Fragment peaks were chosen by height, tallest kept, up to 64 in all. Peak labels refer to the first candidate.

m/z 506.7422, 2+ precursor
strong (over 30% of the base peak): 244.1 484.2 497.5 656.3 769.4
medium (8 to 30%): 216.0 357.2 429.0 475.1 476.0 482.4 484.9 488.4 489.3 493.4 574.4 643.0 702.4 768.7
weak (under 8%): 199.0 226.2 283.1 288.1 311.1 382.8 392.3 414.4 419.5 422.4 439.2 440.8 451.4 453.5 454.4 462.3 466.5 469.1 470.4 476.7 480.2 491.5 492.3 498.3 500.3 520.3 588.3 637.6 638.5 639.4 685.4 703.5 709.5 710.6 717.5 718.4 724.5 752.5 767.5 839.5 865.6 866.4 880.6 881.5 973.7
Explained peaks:
m/z 216.0: a(2)+
m/z 226.2: b(2)-H2O+
m/z 244.1: b(2)+
m/z 357.2: b(3)+
m/z 392.3: y(3)+
m/z 493.4: y(4)+
m/z 497.5: parent-H2O++
m/z 520.3: b(4)+
m/z 656.3: y(5)+
m/z 769.4: y(6)+
m/z 881.5: y(7)-NH3+
Interpretation: [Carbamidomethyl]-GELYTNMK, probability 60% / GE[Carbamidomethyl]LYTNMK, probability 10%
The peaks do not settle the modification site.

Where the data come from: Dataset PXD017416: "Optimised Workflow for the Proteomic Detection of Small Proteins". Sample: Bacillus subtilis subsp. subtilis str. 168. Digested with trypsin. Precursors were fragmented using CID. Expect fragment mass errors of up to 0.5 m/z.